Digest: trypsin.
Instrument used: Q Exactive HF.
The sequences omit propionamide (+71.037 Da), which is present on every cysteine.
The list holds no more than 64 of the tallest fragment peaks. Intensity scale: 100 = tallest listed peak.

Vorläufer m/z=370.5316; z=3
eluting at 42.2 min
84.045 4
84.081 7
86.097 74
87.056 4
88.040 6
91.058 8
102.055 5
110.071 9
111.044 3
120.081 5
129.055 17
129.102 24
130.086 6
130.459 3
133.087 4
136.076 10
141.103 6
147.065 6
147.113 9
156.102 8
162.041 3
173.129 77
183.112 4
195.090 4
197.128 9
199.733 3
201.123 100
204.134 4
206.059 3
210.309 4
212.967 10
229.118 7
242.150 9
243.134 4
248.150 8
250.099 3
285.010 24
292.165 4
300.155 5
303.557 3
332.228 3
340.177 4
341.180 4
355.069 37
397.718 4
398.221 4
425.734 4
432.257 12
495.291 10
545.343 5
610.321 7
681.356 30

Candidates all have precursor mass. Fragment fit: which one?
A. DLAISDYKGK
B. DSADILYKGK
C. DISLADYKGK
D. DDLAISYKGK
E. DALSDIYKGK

DISLADYKGK (C).

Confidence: 99%
Peak annotations: imm(K-NH3) = 84.081; imm(L/I) = 86.097; a1 = 88.040; y1-H2O = 129.102; y1-NH3 = 130.086; imm(Y) = 136.076; y1 = 147.113; a2 = 201.123; y2 = 204.134; b2 = 229.118; y4(2+) = 248.150; internal-YK = 292.165; internal-LAD = 300.155; y3 = 332.228; y6(2+) = 341.180; y7(2+) = 397.718; y4 = 495.291; y5 = 610.321; y6 = 681.356